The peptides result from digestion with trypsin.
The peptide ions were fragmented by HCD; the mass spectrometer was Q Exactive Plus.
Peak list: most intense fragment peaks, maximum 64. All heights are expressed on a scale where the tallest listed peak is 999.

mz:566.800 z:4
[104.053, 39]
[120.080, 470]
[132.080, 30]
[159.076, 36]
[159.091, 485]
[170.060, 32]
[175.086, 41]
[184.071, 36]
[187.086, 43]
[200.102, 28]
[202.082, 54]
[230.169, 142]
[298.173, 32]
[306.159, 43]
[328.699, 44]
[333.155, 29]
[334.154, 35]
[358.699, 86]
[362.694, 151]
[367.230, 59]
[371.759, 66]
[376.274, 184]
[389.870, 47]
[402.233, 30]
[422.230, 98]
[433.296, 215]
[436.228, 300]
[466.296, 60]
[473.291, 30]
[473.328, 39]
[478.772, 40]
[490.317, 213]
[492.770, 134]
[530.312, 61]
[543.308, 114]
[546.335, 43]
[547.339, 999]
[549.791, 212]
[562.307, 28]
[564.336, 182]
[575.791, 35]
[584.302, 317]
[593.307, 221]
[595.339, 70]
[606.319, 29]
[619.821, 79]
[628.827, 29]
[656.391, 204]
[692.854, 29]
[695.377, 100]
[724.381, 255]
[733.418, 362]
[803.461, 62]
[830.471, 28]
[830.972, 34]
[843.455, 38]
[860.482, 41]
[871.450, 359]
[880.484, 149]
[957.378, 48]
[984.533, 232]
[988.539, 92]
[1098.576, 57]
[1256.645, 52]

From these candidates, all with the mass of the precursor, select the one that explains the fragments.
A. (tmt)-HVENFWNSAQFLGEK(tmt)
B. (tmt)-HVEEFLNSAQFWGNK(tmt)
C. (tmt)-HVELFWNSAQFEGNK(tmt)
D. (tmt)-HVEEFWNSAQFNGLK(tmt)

Answer B: (tmt)-HVEEFLNSAQFWGNK(tmt). b and y ions with a match: 5 for A, 21 for B, 7 for C and 9 for D.

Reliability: 99%
Annotated peaks: 120.080 is immonium F | 159.076 is int SA | 159.091 is immonium W | 184.071 is int NS-H2O | 200.102 is int AQ | 202.082 is int NS | 230.169 is whole tag | 298.173 is b(3)^2 | 306.159 is int FW-CO | 334.154 is int FW | 358.699 is y(4)-NH3^2 | 362.694 is b(4)^2 | 367.230 is b(1) | 376.274 is y(1) | 436.228 is b(5)^2 | 466.296 is b(2) | 473.291 is y(2)-NH3 | 490.317 is y(2) | 492.770 is b(6)^2 | 530.312 is y(3)-NH3 | 547.339 is y(3) | 549.791 is b(7)^2 | 584.302 is b(8)-H2O^2 | 593.307 is b(8)^2 | 595.339 is b(3) | 619.821 is b(9)-H2O^2 | 628.827 is b(9)^2 | 692.854 is b(10)^2 | 724.381 is b(4) | 733.418 is y(4) | 843.455 is a(5) | 871.450 is b(5) | 880.484 is y(5) | 984.533 is b(6) | 1098.576 is b(7) | 1256.645 is b(9)